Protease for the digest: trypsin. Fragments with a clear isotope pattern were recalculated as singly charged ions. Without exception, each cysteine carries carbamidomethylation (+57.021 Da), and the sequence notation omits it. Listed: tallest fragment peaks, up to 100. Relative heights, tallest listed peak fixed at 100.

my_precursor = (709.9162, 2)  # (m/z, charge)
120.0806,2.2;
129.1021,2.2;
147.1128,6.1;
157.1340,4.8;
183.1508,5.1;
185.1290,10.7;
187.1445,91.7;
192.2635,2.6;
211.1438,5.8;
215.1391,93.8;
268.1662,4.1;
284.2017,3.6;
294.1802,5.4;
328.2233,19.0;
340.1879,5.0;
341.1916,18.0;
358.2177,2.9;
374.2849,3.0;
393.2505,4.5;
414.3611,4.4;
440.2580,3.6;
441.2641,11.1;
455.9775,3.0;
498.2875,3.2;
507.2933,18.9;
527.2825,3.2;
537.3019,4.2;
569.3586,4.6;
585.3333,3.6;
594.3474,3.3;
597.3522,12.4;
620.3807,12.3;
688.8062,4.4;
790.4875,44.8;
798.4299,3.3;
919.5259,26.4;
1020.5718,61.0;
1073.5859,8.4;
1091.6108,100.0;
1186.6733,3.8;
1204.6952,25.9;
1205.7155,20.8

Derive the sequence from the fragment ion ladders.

The precursor at m/z 709.9162 with charge 2+ has a neutral mass of 1417.818 Da.

y series (read from the C-terminus; start 19.018, water plus a proton):
y1 147.1128: +128.0950 = K
y2 294.1802: +147.0674 = F
y3 393.2505: +99.0703 = V
y4 507.2933: +114.0428 = N
y5 620.3807: +113.0874 = L/I
y7 790.4875: +170.1068 = tentatively A + V, or G + L/I, order unknown
y8 919.5259: +129.0384 = E
y9 1020.5718: +101.0459 = T
y10 1091.6108: +71.0390 = A
y11 1204.6952: +113.0844 = L/I
Remainder from the last y ion to MH+: 214.13 = tentatively L/I + T, order unknown

Reading the b ions from the N-terminus, with a proton (1.007) as the start:
b2 215.1391: +214.1318 = tentatively L/I + T, order unknown
b3 328.2233: +113.0842 = L/I

Reading, N- to C-terminus: [gap 214.1318]LATE[gap 170.1068]LNVFK (unresolved stretches are given as masses). I and L are not distinguished.

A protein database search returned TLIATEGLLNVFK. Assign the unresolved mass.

Gap 214.1318 -> TL (214.132)
Gap 170.1068 -> GL (170.106)
The whole peptide comes to 1417.818 Da, against 1417.818 measured.

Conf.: 99%
Peak annotations: [(1091.6108, "y(10)"), (215.1391, "b(2)"), (187.1445, "a(2)"), (1020.5718, "y(9)"), (790.4875, "y(7)"), (919.5259, "y(8)"), (1204.6952, "y(11)"), (328.2233, "b(3)"), (507.2933, "y(4)"), (620.3807, "y(5)"), (185.1290, "int(IA)"), (147.1128, "y(1)"), (294.1802, "y(2)"), (157.1340, "int(IA-CO)"), (393.2505, "y(3)"), (537.3019, "y(10)-H2O 2+"), (129.1021, "y(1)-H2O"), (120.0806, "immonium F")]